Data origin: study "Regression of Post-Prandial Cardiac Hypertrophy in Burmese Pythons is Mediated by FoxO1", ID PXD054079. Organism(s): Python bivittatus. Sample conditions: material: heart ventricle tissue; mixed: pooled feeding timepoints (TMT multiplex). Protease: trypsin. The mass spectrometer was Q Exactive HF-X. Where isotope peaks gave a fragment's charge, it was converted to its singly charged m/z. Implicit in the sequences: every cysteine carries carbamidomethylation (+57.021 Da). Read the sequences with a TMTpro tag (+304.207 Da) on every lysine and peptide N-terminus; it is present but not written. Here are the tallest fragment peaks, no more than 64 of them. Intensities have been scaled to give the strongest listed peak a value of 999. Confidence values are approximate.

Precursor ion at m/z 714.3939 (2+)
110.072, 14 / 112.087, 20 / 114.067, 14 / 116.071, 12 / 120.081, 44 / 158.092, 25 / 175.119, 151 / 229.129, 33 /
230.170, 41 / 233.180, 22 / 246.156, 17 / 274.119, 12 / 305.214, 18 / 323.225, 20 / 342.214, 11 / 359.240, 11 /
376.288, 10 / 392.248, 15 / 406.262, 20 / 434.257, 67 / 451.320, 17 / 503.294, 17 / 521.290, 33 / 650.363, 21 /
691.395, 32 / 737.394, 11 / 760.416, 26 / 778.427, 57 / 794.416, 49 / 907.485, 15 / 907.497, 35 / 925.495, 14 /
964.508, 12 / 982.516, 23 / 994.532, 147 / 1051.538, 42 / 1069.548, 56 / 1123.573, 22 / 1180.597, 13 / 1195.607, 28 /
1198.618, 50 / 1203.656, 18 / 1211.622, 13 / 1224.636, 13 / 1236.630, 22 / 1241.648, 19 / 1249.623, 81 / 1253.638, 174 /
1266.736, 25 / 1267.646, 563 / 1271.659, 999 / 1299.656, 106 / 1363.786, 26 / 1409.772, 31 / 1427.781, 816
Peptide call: ESLGSFGSIAR - very high
Modified residues: only the fixed ones | Elemental formula: C56[13C]7H103N15[15N]2O20 | Share of listed intensity explained: 43% | Species: Python bivittatus | Order not fixed by the main ion series: none
Fragment ions: 1427.781 -> precursor; 175.119 -> y1; 994.532 -> y10; 434.257 -> b1; 778.427 -> b5; 1069.548 -> b8; 794.416 -> y8; 120.081 -> immonium F; 1051.538 -> b8-H2O; 907.497 -> y9; 229.129 -> y2-NH3; 521.290 -> b2; 691.395 -> b4; 760.416 -> b5-H2O; 158.092 -> y1-NH3; 982.516 -> b7; 650.363 -> y6; 112.087 -> immonium R-NH3; 406.262 -> a1; 305.214 -> tag ion; 503.294 -> y5; 246.156 -> y2; 907.485 -> b6-H2O; 925.495 -> b6; 964.508 -> b7-H2O; 342.214 -> y3-NH3; 737.394 -> y7; 359.240 -> y3